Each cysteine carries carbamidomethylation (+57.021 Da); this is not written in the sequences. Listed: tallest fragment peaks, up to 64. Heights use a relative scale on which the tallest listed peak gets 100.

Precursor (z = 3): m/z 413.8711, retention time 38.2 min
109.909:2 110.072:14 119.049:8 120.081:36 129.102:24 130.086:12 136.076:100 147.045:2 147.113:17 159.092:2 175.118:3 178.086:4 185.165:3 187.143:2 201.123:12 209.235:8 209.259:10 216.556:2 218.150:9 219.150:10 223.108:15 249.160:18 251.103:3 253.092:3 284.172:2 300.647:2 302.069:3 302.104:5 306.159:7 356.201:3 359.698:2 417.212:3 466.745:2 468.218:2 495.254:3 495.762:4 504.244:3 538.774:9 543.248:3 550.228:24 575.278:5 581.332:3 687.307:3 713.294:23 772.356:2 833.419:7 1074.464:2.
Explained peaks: y1 = 147.11, y2 = 218.15, y5 = 581.33, y6++ = 359.70, y7 = 833.42, y7++ = 417.21, y8++ = 466.75, y9++ = 495.25, y10++ = 538.77, b2 = 251.10, y1-H2O = 129.10, y1-NH3 = 130.09, y2-NH3 = 201.12, a2 = 223.11, internal DH = 253.09, immonium H = 110.07, immonium Y = 136.08
Putative peptide: YSGVDHSYLAK, 0.99
Modified residues: none | Formula: C56H82N14O18 | Calculated monoisotopic mass: 1238.5932 Da | Mass error: -1.4 ppm | Explained intensity: 54% | Bonds covered: 8 of 10 | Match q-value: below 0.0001 | Measured neutral mass: 1238.591 Da

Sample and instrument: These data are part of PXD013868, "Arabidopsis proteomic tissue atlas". Organism: Arabidopsis thaliana. Sample details: strain: Columbia-0; genotype: wild type. The peptides come from proteins digested with trypsin. Mass spectrometer Q Exactive HF, fragmentation HCD.